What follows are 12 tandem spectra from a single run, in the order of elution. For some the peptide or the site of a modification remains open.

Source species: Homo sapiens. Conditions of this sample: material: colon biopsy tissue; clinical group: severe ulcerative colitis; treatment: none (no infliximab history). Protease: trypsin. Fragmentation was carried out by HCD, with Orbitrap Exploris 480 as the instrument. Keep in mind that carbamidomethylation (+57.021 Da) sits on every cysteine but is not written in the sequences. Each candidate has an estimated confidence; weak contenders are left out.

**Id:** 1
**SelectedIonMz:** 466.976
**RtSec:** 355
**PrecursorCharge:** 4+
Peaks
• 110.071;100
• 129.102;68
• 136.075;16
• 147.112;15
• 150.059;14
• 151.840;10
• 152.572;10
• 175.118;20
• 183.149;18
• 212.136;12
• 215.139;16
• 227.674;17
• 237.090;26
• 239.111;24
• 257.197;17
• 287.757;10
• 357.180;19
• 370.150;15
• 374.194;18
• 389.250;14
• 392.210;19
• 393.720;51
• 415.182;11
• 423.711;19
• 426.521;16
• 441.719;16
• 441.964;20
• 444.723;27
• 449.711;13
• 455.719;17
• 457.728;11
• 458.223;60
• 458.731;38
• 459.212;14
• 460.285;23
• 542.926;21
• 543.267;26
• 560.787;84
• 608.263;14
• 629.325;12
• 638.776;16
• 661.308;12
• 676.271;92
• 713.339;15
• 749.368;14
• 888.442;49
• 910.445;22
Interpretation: THMTHHPISD(-h2o)HEATLR, probability 40%; or THMTHHPIS(-h2o)DHEATLR, probability 35%; or THMTHHPISDHE(-h2o)ATLR, probability 15%
The fragments leave the site open.
Precursor neutral mass: 1863.875 Da
Assignments under the best match:
imm H: 110.071
y1: 175.118
b2: 239.111
b3: 370.150
y10^3+: 374.194
y3: 389.250
y8^2+: 455.719
y4: 460.285
y14^3+: 542.926
y10^2+: 560.787
b5: 608.263
y11^2+: 629.325
b11^2+: 638.776
y8: 910.445

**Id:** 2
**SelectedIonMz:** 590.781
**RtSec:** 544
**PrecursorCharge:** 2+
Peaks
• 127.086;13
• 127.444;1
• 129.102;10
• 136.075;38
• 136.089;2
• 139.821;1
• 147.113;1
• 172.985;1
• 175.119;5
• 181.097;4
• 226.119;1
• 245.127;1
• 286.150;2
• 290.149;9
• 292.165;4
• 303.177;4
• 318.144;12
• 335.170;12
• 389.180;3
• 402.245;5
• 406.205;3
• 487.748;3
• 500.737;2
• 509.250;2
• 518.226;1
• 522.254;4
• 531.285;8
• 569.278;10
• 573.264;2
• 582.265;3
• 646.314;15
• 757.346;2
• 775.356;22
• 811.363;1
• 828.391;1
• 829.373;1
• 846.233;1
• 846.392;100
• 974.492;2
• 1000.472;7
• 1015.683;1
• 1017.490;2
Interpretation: YK(carb)AEDEVQR, probability 90%
Chemical formula: C49H77N15O19; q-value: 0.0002; Precursor neutral mass: 1179.547 Da; Stretches of unproven order: none
Assignments:
imm Y: 136.075
y1: 175.119
y2-NH3: 286.150
y2: 303.177
b2-NH3: 318.144
b2: 335.170
b3-NH3: 389.180
y3: 402.245
b3: 406.205
y8-NH3^2+: 500.737
y8^2+: 509.250
b4-NH3: 518.226
y4: 531.285
precursor-NH3^2+: 582.265
y5: 646.314
y6-H2O: 757.346
y6: 775.356
y7-NH3: 829.373
y7: 846.392
y8-NH3: 1000.472
y8: 1017.490

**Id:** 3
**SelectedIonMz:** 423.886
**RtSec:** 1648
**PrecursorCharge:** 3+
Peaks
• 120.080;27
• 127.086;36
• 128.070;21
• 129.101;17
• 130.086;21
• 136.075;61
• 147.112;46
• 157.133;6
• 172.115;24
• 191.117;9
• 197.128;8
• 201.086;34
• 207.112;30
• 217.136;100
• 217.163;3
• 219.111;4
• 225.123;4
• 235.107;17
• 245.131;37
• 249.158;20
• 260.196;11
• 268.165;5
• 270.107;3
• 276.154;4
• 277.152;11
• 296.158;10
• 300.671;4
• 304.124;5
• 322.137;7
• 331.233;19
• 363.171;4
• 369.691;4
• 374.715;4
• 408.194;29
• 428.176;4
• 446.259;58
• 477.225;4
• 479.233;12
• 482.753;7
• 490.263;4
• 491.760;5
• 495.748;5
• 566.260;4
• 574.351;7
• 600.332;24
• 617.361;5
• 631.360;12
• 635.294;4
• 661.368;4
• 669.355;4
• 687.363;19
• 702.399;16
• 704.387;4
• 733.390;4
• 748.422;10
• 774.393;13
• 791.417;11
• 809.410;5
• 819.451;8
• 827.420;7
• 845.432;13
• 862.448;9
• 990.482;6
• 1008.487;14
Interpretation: MIYASSK(carb)DAIK, probability 90%
Chemical formula: C55H92N14O18S; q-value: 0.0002; Precursor neutral mass: 1268.636 Da; Stretches of unproven order: M1-I2
Assignments:
y1-H2O: 129.101
y1-NH3: 130.086
imm Y: 136.075
y1: 147.112
YA-CO internal: 207.112
a2: 217.136
YA internal: 235.107
b2: 245.131
IY-CO internal: 249.158
y2: 260.196
IY internal: 277.152
y5-NH3^2+: 300.671
YAS internal: 322.137
y3: 331.233
b3: 408.194
y4: 446.259
b4: 479.233
b5: 566.260
y5-NH3: 600.332
y5: 617.361
y6-NH3: 687.363
y6: 704.387
y7-NH3: 774.393
y7: 791.417
y8-NH3: 845.432
y8: 862.448
y9-NH3: 1008.487

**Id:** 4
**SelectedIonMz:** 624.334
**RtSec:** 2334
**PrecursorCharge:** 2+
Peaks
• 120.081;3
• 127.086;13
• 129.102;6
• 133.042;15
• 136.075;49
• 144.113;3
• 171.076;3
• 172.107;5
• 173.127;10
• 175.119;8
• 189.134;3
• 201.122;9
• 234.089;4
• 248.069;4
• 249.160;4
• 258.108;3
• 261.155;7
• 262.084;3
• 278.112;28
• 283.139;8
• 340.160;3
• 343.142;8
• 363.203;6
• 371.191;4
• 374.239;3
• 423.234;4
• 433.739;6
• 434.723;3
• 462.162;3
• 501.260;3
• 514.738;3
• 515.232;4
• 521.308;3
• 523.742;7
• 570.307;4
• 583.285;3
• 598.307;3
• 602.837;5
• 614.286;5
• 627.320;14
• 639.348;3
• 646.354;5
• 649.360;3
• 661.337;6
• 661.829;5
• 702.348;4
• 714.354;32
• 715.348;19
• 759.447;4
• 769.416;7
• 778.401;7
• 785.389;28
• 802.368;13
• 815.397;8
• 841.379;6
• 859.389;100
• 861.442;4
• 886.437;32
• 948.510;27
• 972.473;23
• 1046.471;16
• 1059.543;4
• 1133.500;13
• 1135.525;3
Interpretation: K(carb)QGLEQFINK, probability 40%
Precursor neutral mass: 1246.653 Da
Assignments:
imm F: 120.081
y1-H2O: 129.102
a1: 144.113
y2: 261.155
b2-NH3: 283.139
b3-NH3: 340.160
y3: 374.239
y4: 521.308
y5: 649.360
y6: 778.401
y8: 948.510
y9-NH3: 1059.543

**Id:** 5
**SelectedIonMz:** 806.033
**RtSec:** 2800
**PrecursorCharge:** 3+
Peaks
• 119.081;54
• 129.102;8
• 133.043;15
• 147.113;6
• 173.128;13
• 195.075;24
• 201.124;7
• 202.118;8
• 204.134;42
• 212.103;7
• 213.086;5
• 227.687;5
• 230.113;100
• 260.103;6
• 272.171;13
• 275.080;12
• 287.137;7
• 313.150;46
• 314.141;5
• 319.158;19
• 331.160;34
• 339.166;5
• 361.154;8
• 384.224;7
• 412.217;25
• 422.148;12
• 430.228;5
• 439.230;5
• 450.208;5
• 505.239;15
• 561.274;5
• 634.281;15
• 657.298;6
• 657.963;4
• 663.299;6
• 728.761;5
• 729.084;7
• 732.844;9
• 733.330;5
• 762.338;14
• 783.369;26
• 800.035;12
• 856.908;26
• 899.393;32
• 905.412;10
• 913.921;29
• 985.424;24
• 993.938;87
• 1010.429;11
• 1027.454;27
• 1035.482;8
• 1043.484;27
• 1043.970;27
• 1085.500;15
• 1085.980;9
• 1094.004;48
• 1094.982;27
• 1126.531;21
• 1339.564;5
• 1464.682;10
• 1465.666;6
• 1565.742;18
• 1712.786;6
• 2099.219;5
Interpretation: TQTVCNFTD(-h2o)GALVQHQEWDGK, probability 80%
Precursor neutral mass: 2415.077 Da
Assignments:
y1-H2O: 129.102
imm C(cam): 133.043
y1: 147.113
TV-CO internal: 173.128
TV internal: 201.124
a2: 202.118
y2: 204.134
b2-H2O: 212.103
b2-NH3: 213.086
b2: 230.113
VC internal: 260.103
CN internal: 275.080
b3-H2O: 313.150
y3: 319.158
b3: 331.160
D(-h2o)GAL internal: 339.166
TVC internal: 361.154
b4-H2O: 412.217
CNF internal: 422.148
b4: 430.228
y7^2+: 450.208
y4: 505.239
y5: 634.281
y13^2+: 732.844
y6: 762.338
y14^2+: 783.369
precursor-H2O^3+: 800.035
y15^2+: 856.908
y7: 899.393
y16-NH3^2+: 905.412
y16^2+: 913.921
y17-NH3^2+: 985.424
y17^2+: 993.938
y8-NH3: 1010.429
y8: 1027.454
y19^2+: 1094.004
y9: 1126.531
y13: 1464.682
y14: 1565.742
y15: 1712.786

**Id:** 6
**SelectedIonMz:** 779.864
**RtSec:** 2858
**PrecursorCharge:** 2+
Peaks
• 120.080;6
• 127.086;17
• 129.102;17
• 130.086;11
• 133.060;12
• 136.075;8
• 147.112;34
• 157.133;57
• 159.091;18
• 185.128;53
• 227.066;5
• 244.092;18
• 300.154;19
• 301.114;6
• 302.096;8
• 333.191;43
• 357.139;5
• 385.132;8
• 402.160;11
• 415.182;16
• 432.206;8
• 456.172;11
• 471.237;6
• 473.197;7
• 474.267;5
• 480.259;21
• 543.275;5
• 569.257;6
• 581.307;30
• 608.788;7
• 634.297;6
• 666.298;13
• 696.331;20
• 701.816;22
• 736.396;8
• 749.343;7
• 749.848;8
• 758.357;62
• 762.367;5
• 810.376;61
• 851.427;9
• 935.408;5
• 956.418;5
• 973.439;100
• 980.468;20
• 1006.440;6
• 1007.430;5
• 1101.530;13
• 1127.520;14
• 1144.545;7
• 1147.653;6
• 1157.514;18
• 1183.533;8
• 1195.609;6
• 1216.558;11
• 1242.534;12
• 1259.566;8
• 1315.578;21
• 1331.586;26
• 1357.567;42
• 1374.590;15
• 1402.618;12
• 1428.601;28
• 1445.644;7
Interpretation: IADDK(carb)YNDTFWK, probability 90%
Chemical formula: C71H99N17O23; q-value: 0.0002; Protein match: Endoplasmin (HSP90B1, P14625); Position in protein: 475-486; Organism: Homo sapiens; Precursor neutral mass: 1557.713 Da; Stretches of unproven order: I1-A2
Assignments:
imm F: 120.080
y1-H2O: 129.102
y1-NH3: 130.086
imm Y: 136.075
y1: 147.112
a2: 157.133
imm W: 159.091
b2: 185.128
b3: 300.154
ADD internal: 302.096
y2: 333.191
DDK(carb) internal: 402.160
b4: 415.182
ADDK(carb) internal: 473.197
y3: 480.259
b5-NH3: 569.257
y4: 581.307
y5: 696.331
b6: 749.343
y6: 810.376
y7-NH3: 956.418
y7: 973.439
y8-NH3: 1127.520
y8: 1144.545
y9-NH3: 1242.534
y9: 1259.566
y10-NH3: 1357.567
y10: 1374.590
y11-NH3: 1428.601

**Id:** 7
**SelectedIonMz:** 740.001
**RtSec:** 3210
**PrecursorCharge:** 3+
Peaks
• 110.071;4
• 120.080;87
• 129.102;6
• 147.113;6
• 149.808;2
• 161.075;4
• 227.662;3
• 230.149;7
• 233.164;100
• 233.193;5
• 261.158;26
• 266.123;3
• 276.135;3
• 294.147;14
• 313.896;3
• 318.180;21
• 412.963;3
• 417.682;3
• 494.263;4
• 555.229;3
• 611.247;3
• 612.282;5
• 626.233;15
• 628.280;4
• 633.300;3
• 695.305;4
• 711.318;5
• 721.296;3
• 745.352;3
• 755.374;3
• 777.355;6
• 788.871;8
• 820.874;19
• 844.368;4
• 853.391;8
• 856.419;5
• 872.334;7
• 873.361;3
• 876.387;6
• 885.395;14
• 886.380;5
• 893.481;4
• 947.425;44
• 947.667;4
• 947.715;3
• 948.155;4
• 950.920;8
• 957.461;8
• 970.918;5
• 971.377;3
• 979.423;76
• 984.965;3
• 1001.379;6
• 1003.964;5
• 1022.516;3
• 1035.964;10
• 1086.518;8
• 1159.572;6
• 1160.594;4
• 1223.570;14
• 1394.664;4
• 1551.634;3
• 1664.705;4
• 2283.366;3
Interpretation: FLGMESCGIHETTFNSIM(ox)K, probability 99%
Chemical formula: C95H148N24O31S3; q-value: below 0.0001; Precursor neutral mass: 2216.981 Da; Stretches of unproven order: C7-I9, F14-N15, S16-I17
Assignments:
imm H: 110.071
imm F: 120.080
y1-H2O: 129.102
y1: 147.113
y2-CH4SO: 230.149
a2: 233.164
b2: 261.158
y2-H2O: 276.135
y2: 294.147
b3: 318.180
y4: 494.263
y10^2+: 612.282
y13-CH4SO^2+: 745.352
y6: 755.374
y13^2+: 777.355
y14-CH4SO^2+: 788.871
y14^2+: 820.874
y15-CH4SO^2+: 853.391
y7: 856.419
y15-H2O^2+: 876.387
y15^2+: 885.395
y17-CH4SO^2+: 947.425
y16^2+: 950.920
y8: 957.461
y17-NH3^2+: 970.918
y17^2+: 979.423
y18-CH4SO^2+: 1003.964
y9-CH4SO: 1022.516
y18^2+: 1035.964
y9: 1086.518
y10-CH4SO: 1159.572
y10: 1223.570

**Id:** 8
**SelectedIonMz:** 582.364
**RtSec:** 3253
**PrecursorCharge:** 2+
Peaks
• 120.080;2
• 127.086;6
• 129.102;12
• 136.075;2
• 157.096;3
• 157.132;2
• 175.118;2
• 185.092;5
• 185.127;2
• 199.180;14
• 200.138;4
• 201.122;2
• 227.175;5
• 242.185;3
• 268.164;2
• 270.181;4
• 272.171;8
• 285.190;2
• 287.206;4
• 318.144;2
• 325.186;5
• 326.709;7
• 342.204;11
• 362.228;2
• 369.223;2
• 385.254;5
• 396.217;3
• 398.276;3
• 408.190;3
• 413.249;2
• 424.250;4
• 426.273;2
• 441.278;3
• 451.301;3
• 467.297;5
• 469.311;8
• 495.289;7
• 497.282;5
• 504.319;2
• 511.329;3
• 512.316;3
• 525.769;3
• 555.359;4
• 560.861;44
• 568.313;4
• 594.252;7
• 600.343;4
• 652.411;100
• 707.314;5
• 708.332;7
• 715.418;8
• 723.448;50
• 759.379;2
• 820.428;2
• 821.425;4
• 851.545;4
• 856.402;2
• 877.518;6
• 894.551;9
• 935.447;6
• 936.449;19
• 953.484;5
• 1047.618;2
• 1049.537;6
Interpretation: VGLK(carb)APGIIPR, probability 90%
Chemical formula: C53H94N16O13; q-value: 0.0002; Protein match: ATP synthase F(1) complex subunit alpha, mitochondrial (ATP5F1A, P25705); Position in protein: 172-182; Organism: Homo sapiens; Precursor neutral mass: 1162.713 Da; Stretches of unproven order: V1-G2, G7-I8
Assignments:
a2: 129.102
b2: 157.096
y1: 175.118
II-CO internal: 199.180
II internal: 227.175
a3: 242.185
PGI internal: 268.164
b3: 270.181
y2: 272.171
LK(carb) internal: 285.190
b7-NH3^2+: 325.186
y6^2+: 326.709
y7^2+: 362.228
y3: 385.254
GLK(carb)A internal: 413.249
b4-NH3: 424.250
b4: 441.278
b5-NH3: 495.289
y9^2+: 504.319
b5: 512.316
y5: 555.359
y6: 652.411
y7: 723.448
y8-NH3: 877.518
y8: 894.551
y10-NH3: 1047.618

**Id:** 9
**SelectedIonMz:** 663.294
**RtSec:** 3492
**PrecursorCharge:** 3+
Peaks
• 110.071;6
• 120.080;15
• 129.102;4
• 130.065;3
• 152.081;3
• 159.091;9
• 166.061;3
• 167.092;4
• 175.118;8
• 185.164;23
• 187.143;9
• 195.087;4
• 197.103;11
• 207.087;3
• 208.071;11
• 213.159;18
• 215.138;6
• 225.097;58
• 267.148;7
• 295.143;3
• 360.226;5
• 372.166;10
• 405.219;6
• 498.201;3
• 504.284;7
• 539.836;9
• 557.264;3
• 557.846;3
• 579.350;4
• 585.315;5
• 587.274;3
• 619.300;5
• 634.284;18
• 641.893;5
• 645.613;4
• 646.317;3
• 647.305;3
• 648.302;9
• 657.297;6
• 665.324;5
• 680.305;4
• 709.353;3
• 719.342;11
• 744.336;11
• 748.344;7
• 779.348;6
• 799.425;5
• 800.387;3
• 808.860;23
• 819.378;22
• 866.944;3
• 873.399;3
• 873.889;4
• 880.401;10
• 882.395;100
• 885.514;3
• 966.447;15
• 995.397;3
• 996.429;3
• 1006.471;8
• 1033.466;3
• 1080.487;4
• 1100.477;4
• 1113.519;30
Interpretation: unidentified
Precursor neutral mass: 1986.860 Da

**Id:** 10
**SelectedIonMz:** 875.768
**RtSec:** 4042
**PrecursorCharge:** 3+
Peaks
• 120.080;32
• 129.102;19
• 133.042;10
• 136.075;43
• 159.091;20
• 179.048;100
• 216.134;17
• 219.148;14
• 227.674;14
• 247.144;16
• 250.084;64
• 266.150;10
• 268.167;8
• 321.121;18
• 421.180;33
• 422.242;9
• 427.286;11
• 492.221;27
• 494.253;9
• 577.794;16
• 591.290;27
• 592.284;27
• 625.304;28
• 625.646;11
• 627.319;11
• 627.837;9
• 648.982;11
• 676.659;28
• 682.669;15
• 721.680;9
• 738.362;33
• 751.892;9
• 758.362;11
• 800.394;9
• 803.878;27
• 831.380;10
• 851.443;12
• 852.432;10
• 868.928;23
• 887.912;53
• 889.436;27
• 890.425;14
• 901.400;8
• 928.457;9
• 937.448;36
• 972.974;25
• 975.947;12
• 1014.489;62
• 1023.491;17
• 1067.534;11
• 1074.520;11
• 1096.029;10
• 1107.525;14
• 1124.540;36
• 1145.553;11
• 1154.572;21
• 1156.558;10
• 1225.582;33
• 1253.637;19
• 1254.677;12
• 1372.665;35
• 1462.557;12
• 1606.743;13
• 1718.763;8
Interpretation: FVSKPGGSEPPAVFTGDTLFVAGCGK, probability 90%
Chemical formula: C119H181N29O36S; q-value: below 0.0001; Protein match: Hydroxyacylglutathione hydrolase, mitochondrial (HAGH, Q16775); Position in protein: 166-191; Organism: Homo sapiens; Precursor neutral mass: 2624.282 Da; Stretches of unproven order: F1-V2, S3-E9, P10-A12, D17-T18, G23-K26
Assignments:
imm F: 120.080
y1-H2O: 129.102
imm C(cam): 133.042
a2: 219.148
b2: 247.144
PPA internal: 266.150
PAV internal: 268.167
y4: 421.180
y5: 492.221
b12^2+: 577.794
y6: 591.290
b13^2+: 627.319
y7: 738.362
y8: 851.443
y17^2+: 868.928
b9: 889.436
y10: 1067.534
y11-NH3: 1107.525
y11: 1124.540
b12: 1154.572
y12: 1225.582
b13: 1253.637
y13: 1372.665

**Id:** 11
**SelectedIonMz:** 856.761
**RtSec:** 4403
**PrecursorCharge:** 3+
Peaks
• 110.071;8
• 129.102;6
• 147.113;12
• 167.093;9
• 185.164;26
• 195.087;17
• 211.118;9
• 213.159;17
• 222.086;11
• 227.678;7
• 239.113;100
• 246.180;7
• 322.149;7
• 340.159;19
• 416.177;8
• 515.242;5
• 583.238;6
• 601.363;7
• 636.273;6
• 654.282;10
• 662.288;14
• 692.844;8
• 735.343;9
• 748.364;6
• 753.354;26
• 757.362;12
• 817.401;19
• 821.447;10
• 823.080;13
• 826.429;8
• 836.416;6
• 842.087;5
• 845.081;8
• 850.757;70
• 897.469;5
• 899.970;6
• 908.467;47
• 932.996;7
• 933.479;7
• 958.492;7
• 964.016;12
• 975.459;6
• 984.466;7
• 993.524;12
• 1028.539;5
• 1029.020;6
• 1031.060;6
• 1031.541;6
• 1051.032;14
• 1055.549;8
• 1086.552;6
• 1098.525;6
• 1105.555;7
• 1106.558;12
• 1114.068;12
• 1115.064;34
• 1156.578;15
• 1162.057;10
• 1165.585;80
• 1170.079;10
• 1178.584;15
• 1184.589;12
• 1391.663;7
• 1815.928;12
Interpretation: no peptide assigned
Precursor neutral mass: 2567.261 Da

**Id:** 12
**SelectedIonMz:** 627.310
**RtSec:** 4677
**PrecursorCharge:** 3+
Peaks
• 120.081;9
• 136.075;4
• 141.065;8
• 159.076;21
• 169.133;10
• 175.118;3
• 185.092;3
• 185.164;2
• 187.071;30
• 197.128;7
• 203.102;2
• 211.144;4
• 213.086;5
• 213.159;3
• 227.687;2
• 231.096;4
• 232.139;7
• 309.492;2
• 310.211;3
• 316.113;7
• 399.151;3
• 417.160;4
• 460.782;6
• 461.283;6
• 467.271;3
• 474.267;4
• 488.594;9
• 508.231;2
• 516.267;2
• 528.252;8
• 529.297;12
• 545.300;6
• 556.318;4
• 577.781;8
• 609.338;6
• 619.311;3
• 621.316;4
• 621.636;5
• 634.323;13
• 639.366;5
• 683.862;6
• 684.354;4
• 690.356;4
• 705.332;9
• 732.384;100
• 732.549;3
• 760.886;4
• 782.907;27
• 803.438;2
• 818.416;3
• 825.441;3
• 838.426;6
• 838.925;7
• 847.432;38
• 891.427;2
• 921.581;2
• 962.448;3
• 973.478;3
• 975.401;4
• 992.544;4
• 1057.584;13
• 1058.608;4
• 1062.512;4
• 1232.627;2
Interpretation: unidentified
Precursor neutral mass: 1878.908 Da